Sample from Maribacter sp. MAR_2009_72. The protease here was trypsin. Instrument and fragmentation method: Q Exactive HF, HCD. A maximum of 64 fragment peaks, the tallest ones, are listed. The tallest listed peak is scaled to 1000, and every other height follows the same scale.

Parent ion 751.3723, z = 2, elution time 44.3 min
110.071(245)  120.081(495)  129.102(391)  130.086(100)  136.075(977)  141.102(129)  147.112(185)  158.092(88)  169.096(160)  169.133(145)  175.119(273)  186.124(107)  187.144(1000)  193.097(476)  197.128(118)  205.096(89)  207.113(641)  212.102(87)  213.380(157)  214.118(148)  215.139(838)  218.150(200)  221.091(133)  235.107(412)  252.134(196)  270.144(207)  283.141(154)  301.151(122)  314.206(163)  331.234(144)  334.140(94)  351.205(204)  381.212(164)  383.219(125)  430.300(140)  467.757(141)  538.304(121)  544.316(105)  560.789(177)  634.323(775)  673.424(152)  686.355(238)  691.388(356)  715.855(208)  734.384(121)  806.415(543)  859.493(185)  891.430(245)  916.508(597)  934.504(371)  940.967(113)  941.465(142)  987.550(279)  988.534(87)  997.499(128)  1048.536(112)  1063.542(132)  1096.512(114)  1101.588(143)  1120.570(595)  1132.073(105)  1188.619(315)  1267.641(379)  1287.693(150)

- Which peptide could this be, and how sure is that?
  AYFGEKDFQQLR
Certainty: secure
Next best: -

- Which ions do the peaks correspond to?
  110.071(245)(?)  120.081(495)(immonium F)  129.102(391)(?)  130.086(100)(?)  136.075(977)(immonium Y)  141.102(129)(?)  147.112(185)(?)  158.092(88)(y_1-NH3)  169.096(160)(?)  169.133(145)(?)  175.119(273)(y_1)  186.124(107)(?)  187.144(1000)(?)  193.097(476)(?)  197.128(118)(?)  205.096(89)(int(FG))  207.113(641)(a_2)  212.102(87)(?)  213.380(157)(?)  214.118(148)(?)  215.139(838)(?)  218.150(200)(?)  221.091(133)(?)  235.107(412)(b_2)  252.134(196)(?)  270.144(207)(?)  283.141(154)(?)  301.151(122)(?)  314.206(163)(?)  331.234(144)(?)  334.140(94)(int(FGE))  351.205(204)(?)  381.212(164)(?)  383.219(125)(?)  430.300(140)(?)  467.757(141)(y_7++)  538.304(121)(?)  544.316(105)(y_4)  560.789(177)(y_9++)  634.323(775)(y_10++)  673.424(152)(?)  686.355(238)(?)  691.388(356)(y_5)  715.855(208)(y_11++)  734.384(121)(?)  806.415(543)(y_6)  859.493(185)(?)  891.430(245)(?)  916.508(597)(y_7-H2O)  934.504(371)(y_7)  940.967(113)(?)  941.465(142)(?)  987.550(279)(?)  988.534(87)(?)  997.499(128)(?)  1048.536(112)(?)  1063.542(132)(y_8)  1096.512(114)(?)  1101.588(143)(?)  1120.570(595)(y_9)  1132.073(105)(?)  1188.619(315)(?)  1267.641(379)(y_10)  1287.693(150)(?)
Likely also present: TIVSNAGGEGSVVIAK/2 at m/z 751.41, with y_1 147.112, b_2 215.139, y_2 218.150, b_3 314.206, y_3 331.234, y_4 430.300, y_7 673.424, y_11 987.550, y_12 1101.588, y_13 1188.619, y_14 1287.693